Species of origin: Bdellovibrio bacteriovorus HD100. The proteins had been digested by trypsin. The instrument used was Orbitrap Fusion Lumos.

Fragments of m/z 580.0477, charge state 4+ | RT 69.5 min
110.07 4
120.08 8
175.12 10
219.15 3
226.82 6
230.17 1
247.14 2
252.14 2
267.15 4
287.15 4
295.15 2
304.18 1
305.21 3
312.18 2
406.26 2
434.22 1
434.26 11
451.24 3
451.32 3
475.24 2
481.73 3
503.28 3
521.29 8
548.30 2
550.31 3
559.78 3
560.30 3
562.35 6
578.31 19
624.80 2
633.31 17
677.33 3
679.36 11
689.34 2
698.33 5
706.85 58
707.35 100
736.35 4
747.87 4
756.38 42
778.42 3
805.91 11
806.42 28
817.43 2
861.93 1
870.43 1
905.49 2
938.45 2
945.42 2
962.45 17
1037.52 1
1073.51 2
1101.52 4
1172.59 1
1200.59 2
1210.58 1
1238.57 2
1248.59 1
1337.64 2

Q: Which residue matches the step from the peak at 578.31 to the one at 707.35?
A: Gap: 129.04 | Match: glutamate (E) | Residue mass: 129.04

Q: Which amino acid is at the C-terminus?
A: R, arginine.

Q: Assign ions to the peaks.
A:
175.12  y1 +R
312.18  y2 +H
475.24  y3 +Y
295.15  y4^2 +N
736.35  y5 +F
962.45  y7 +PE
481.73  y7^2
559.78  y8^2 +R
633.31  y9^2 +F
706.85  y10^2 +F
756.38  y11^2 +V
805.91  y12^2 +V
870.43  y13^2 +E
434.26  b1 +[TMTpro]-E
521.29  b2 +S
578.31  b3 +G
707.35  b4 +E
806.42  b5 +V
905.49  b6 +V
945.42  y7-NH3
1101.52  y8-NH3
1248.59  y9-NH3
624.80  y9-NH3^2
698.33  y10-NH3^2
747.87  y11-NH3^2
861.93  y13-NH3^2
503.28  b2-H2O
560.30  b3-H2O
689.34  b4-H2O
406.26  a1
550.31  a3
679.36  a4
778.42  a5
219.15  VF-CO internal
247.14  VF internal
304.18  FR internal
451.24  FFR internal
548.30  FFRP internal
110.07  immonium H
120.08  immonium F
305.21  intact tag

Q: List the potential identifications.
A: [TMTpro]-ESGEVVFFRPEFNYHR (prob. 99%)